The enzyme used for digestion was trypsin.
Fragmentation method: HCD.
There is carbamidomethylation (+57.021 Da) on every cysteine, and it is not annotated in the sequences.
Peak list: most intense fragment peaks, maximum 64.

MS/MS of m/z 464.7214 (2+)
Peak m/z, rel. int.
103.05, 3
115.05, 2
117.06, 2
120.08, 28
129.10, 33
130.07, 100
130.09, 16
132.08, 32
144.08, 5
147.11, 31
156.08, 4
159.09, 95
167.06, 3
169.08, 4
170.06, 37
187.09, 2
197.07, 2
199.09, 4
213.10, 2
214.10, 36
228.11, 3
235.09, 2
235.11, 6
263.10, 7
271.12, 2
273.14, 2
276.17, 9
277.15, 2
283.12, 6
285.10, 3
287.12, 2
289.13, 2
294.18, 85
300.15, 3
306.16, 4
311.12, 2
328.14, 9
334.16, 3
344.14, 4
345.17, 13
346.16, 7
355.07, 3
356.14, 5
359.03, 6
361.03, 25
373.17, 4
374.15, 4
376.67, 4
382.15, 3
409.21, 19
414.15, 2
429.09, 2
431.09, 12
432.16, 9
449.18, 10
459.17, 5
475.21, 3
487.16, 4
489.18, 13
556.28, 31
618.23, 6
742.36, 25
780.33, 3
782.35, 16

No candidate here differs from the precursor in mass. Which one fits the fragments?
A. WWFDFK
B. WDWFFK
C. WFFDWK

Answer: A

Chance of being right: 99%
Ions assigned: 159.09 immonium W; 294.18 y(2); 129.10 y(1)-18; 147.11 y(1); 556.28 y(4); 120.08 immonium F; 742.36 y(5); 409.21 y(3); 130.09 y(1)-17; 345.17 a(2); 449.18 int WFD; 276.17 y(2)-18; 263.10 int FD; 235.11 int FD-28; 373.17 b(2); 306.16 int WF-28; 334.16 int WF; 277.15 y(2)-17